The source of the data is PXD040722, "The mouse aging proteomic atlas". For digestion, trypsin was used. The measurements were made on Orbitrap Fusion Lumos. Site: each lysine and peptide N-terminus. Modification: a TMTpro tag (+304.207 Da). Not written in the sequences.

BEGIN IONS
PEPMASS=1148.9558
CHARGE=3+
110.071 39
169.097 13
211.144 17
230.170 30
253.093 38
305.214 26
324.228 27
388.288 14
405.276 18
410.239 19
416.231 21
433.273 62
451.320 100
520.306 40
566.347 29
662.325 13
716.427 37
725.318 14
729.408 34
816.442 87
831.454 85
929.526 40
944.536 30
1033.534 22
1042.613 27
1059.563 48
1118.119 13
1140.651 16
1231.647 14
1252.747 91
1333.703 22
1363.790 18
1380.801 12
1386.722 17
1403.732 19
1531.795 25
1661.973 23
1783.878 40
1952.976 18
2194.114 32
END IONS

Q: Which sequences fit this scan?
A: {"QSPVDIDTATAQHDPALQPLLISYDK": "99%"}

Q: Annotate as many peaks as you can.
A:
  110.071 immonium H
  169.097 internal PA
  211.144 internal PL
  253.093 internal HD
  305.214 tag ion
  324.228 internal PLL
  405.276 a1
  410.239 internal PALQ
  433.273 b1
  451.320 y1
  520.306 b2
  566.347 y2
  716.427 b4
  729.408 y3
  816.442 y4
  831.454 b5
  929.526 y5
  944.536 b6
  1042.613 y6
  1059.563 b7
  1231.647 b9
  1252.747 y8
  1363.790 y9-NH3
  1380.801 y9
  1403.732 b11
  1531.795 b12
  1661.973 y12
  1783.878 b14

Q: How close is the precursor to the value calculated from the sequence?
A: The computed m/z is 1148.9551; the error is therefore +0.6 ppm.

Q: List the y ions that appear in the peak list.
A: y1, y2, y3, y4, y5, y6, y8, y9 and y12.